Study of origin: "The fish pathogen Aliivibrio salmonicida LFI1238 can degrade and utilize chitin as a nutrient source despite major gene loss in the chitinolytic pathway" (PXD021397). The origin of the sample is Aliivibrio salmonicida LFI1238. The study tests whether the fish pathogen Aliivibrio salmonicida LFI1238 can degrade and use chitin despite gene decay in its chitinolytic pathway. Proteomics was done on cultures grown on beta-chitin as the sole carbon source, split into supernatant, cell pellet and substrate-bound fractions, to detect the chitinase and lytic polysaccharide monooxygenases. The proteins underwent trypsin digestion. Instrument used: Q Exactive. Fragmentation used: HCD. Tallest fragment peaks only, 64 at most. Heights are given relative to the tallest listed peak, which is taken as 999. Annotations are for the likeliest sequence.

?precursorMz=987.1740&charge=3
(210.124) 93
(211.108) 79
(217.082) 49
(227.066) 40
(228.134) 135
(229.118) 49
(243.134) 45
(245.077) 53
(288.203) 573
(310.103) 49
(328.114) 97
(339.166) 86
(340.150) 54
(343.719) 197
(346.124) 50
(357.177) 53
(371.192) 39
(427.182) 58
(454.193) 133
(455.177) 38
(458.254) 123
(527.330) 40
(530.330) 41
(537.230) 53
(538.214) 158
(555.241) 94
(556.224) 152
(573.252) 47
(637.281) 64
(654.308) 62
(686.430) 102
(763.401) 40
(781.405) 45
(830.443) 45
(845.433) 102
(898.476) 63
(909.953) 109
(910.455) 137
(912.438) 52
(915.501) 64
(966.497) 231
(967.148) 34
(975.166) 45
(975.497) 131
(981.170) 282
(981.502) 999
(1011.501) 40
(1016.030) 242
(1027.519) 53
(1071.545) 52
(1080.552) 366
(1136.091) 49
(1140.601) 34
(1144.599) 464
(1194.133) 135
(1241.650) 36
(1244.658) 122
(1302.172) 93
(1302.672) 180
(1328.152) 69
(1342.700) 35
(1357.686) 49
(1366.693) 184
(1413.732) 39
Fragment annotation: y2 +IR 288.203 | y4 +IE 530.330 | y5 +R 686.430 | y5^2 343.719 | y8 +GGD 915.501 | y8^2 458.254 | y14^2 781.405 | y15^2 +Q 845.433 | y16^2 +E 909.953 | y17^2 +L 966.497 | y18^2 +V 1016.030 | y19^2 +E 1080.552 | y20^2 +K 1144.599 | y21^2 +V 1194.133 | y22^2 +T 1244.658 | y23^2 +D 1302.172 | y24^2 +E 1366.693 | b2 +QV 228.134 | b3 +E 357.177 | b5 +DT 573.252 | y8-NH3 898.476 | y9-NH3 1027.519 | y10-NH3 1140.601 | y11-NH3 1241.650 | y12-NH3 1342.700 | y13-NH3 1413.732 | y19-H2O^2 1071.545 | y20-NH3^2 1136.091 | y24-H2O^2 1357.686 | b2-H2O 210.124 | b2-NH3 211.108 | b3-H2O 339.166 | b3-NH3 340.150 | b4-H2O 454.193 | b4-NH3 455.177 | b5-H2O 555.241 | b5-NH3 556.224 | b6-H2O 654.308 | b8-NH3 912.438 | b9-NH3 1011.501 | b24-NH3^2 1328.152 | prec-H2O^3 981.170 | prec-NH3^3 981.502 | internal DT 217.082 | internal ED-H2O 227.066 | internal VE 229.118 | internal LE 243.134 | internal ED 245.077 | internal EDT-H2O 328.114 | internal EDT 346.124 | internal LEQ 371.192 | y16^2 isotope 910.455 | y23^2 isotope 1302.672
Candidates, best first:
* QVEDTVKEVLEQMATTLEGGDRIEIR: firm
Modified residues: none; Bonds covered: 15 of 25; Protein: Integration host factor subunit beta (ihfB, B6EIY1); Measured neutral mass: 2958.500 Da